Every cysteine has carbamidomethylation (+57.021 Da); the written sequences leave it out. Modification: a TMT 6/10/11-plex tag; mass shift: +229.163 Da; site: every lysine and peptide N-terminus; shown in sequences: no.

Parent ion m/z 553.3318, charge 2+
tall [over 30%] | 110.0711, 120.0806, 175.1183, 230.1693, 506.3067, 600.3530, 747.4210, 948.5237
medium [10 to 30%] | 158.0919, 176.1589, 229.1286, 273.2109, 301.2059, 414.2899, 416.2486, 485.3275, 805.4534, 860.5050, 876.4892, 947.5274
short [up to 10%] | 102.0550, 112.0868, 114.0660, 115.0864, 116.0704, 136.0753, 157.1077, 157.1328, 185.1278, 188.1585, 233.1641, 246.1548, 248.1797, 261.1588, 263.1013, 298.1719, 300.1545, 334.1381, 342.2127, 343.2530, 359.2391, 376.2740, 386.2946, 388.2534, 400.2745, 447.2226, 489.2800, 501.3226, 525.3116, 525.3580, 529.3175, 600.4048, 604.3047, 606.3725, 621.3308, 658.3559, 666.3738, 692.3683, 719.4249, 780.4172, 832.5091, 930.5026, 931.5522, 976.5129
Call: ALADFLAR (99%)
Mods: only the fixed ones | Formula: C48[13C]4H85N12[15N]O13 | Calculated mass: 1104.6494 Da | Share of listed intensity explained: 68% | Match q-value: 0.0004 | From protein: Dehydrogenase/reductase SDR family member 6 (NEMVEDRAFT_v1g98246, A7RYX9) | Taxon: Nematostella vectensis | Stretches of unproven order: none
What each peak is: {"y1 +R": 175.1183, "y2 +A": 246.1548, "y3 +L": 359.2391, "y4 +F": 506.3067, "y5 +D": 621.3308, "y6 +A": 692.3683, "y7 +L": 805.4534, "b1 +A": 301.2059, "b2 +L": 414.2899, "b3 +A": 485.3275, "b4 +D": 600.3530, "b5 +F": 747.4210, "b6 +L": 860.5050, "y1-H2O": 157.1077, "y1-NH3": 158.0919, "y2-NH3": 229.1286, "y3-NH3": 342.2127, "y4-NH3": 489.2800, "y5-NH3": 604.3047, "a1": 273.2109, "a2": 386.2946, "a5": 719.4249, "a6": 832.5091, "internal LA-CO": 157.1328, "internal LA": 185.1278, "internal FL-CO": 233.1641, "internal FL": 261.1588, "internal DF": 263.1013, "internal LAD": 300.1545, "internal ADF": 334.1381, "internal LADF": 447.2226, "imm R-NH3": 112.0868, "imm F": 120.0806, "whole tag": 230.1693}

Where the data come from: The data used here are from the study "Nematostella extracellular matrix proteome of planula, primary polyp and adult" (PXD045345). Sampled organism(s): Nematostella vectensis. The sample: material: decellularized mesoglea (extracellular matrix). Protease for the digest: trypsin. Instrument for these spectra: Q Exactive.